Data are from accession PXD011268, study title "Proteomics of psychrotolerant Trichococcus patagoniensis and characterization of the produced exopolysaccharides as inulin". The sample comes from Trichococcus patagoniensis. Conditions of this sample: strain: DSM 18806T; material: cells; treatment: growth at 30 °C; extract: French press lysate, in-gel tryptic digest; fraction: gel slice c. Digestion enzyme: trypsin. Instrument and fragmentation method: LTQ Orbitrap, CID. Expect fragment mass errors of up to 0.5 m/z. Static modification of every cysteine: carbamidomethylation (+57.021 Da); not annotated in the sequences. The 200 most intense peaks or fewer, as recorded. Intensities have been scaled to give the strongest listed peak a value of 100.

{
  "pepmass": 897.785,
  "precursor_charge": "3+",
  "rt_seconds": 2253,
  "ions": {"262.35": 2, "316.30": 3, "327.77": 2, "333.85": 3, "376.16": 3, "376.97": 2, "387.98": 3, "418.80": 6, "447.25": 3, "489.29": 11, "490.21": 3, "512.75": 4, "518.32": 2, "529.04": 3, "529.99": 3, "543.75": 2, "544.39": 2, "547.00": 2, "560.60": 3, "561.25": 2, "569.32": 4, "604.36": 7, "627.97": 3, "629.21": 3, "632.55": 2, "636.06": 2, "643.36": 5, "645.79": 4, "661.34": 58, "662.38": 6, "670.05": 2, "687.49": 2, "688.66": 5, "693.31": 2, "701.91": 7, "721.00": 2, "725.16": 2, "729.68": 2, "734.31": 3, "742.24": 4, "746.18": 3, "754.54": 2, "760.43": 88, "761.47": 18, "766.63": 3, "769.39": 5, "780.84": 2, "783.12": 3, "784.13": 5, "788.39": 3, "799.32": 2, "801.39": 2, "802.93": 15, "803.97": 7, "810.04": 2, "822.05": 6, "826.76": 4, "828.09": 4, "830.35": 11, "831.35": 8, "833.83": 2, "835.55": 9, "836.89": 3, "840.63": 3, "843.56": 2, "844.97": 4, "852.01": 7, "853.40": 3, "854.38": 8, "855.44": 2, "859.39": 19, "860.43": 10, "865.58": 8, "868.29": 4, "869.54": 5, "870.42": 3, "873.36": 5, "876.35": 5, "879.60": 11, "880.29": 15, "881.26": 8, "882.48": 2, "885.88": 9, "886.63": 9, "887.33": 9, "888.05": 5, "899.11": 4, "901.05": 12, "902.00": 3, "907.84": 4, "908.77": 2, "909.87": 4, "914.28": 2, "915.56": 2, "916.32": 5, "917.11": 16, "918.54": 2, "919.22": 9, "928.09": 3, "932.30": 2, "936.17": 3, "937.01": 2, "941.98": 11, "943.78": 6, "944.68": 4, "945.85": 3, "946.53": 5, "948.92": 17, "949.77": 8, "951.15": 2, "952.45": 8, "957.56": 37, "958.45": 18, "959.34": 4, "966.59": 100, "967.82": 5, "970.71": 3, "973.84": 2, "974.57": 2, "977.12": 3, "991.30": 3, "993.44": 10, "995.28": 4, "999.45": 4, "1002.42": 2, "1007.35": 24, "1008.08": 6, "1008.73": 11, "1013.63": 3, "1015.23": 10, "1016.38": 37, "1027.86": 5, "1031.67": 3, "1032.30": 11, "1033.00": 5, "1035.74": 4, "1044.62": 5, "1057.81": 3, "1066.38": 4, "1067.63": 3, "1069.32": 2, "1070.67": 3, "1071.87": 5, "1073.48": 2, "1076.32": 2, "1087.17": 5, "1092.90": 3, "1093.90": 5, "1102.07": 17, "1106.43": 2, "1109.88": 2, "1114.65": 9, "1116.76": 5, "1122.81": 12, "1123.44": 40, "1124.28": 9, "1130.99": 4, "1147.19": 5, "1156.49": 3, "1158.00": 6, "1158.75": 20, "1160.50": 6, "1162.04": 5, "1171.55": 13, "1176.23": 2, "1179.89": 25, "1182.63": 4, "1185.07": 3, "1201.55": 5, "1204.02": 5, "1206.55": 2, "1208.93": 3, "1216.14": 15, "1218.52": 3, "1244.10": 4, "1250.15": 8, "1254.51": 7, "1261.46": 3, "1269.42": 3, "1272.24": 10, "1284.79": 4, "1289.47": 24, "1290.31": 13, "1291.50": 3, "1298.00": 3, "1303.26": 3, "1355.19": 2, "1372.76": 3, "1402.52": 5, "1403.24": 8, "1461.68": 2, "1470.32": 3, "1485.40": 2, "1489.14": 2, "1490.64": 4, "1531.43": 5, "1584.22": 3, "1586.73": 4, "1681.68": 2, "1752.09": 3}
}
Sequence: IGYINDQDIKELSDNNVVGDINSR
Confidence in the match: 99%
Other contenders: none found
Formula: C113H183N33O43 | Theoretical neutral mass: 2690.3148 Da | Cleavages seen: 14 of 23 | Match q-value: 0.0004 | Organism: Trichococcus patagoniensis | Precursor neutral mass: 2690.333 Da | Residues whose order the peaks leave open: I1-Y3, Q7-D8, E11-D14, N22-R24
Fragment assignments:
ion	m/z
y3	376.16
b4	447.25
y4	489.29
y4 iso1	490.21
b5	561.25
y5	604.36
y6	661.34
y6 iso1	662.38
y7	760.43
y7 iso1	761.47
b14++	802.93
y15++	830.35
y8	859.39
y8 iso1	860.43
y16++	887.33
b16++	917.11
b8	919.22
b17-H2O++	957.56
b17++	966.59
b18-NH3++ or b18-H2O++	1007.35
y18++	1008.73
b18++	1016.38
b9	1032.30
b20++	1102.07
y20++	1123.44
b21++	1158.75
b10	1160.50
y21++	1179.89
b23-H2O++	1250.15
y12 or b11	1289.47